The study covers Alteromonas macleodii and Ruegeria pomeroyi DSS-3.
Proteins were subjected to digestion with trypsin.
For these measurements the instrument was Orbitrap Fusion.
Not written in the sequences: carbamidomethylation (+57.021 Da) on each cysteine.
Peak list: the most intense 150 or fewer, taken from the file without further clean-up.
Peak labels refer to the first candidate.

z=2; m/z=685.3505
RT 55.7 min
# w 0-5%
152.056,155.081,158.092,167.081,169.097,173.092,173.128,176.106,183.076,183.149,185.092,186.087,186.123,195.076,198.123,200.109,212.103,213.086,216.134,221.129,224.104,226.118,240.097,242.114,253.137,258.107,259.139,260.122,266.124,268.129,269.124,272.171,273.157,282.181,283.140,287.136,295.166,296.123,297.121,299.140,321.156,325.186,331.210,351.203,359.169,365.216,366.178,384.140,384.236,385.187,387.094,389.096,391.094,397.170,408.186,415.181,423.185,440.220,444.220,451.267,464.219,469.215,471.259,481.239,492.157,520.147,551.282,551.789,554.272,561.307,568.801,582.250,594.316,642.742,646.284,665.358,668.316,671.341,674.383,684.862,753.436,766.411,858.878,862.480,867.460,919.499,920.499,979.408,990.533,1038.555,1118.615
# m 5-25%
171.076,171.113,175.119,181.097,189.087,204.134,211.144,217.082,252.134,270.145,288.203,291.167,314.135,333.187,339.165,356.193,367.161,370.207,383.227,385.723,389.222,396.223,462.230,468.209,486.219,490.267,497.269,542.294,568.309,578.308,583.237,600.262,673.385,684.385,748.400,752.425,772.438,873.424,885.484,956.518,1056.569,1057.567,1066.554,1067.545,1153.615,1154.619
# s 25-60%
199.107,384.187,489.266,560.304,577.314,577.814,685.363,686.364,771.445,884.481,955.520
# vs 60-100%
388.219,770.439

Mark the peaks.
y2 +GK	204.134
y3 +S	291.167
y4 +P	388.219
y5 +T	489.266
y6 +A	560.304
y7 +L	673.385
y8 +P	770.439
y8(2+)	385.723
y9 +N	884.481
y10 +A	955.520
y11 +T	1056.569
y12 +P	1153.615
y12(2+)	577.314
b2 +TD	217.082
b3 +P	314.135
b4 +T	415.181
b5 +A	486.219
b6 +N	600.262
y2-H2O	186.123
y3-H2O	273.157
y4-H2O	370.207
y5-H2O	471.259
y6-H2O	542.294
y8-H2O	752.425
y9-NH3	867.460
y11-H2O	1038.555
y12-H2O(2+)	568.309
y12-NH3(2+)	568.801
b3-H2O	296.123
b4-H2O	397.170
b5-H2O	468.209
b6-H2O	582.250
b6-NH3	583.237
a2	189.087
internal TA-H2O	155.081
internal AN-CO	158.092
internal PS-H2O	167.081
internal PT-CO	171.113
internal TA	173.092
internal PT-H2O	181.097
internal PL-CO	183.149
internal PS	185.092
internal AN	186.087
internal PT	199.107
internal PL	211.144
internal NP	212.103
internal DP	213.086
internal PSG-H2O	224.104
internal PSG	242.114
internal PTA-H2O	252.134
internal TAN-H2O	269.124
internal PTA	270.145
internal PLA	282.181
internal ANP	283.140
internal TAN	287.136
internal NPL	325.186
internal PLAT	383.227
internal PTAN	384.187
internal ANPL	396.223
internal PTANP	481.239
internal PT 13C	200.109
internal PTA-H2O 13C	253.137
internal PTAN 13C	385.187
y4 13C	389.222
b5-H2O 13C	469.215
y5 13C	490.267
y6 13C	561.307
y12(2+) 13C	577.814
y7 13C	674.383
y8 13C	771.445
y9 13C	885.484
y10 13C	956.518
y11 13C	1057.567
y12 13C	1154.619

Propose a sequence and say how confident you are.
TDPTANPLATPSGK (secure)
Apparently also in the isolation window: FTQAGPAKDYIR (2+, m/z 683.86): y1 175.119, y2 288.203, y3 451.267, y7 862.480, y8 919.499, y9 990.533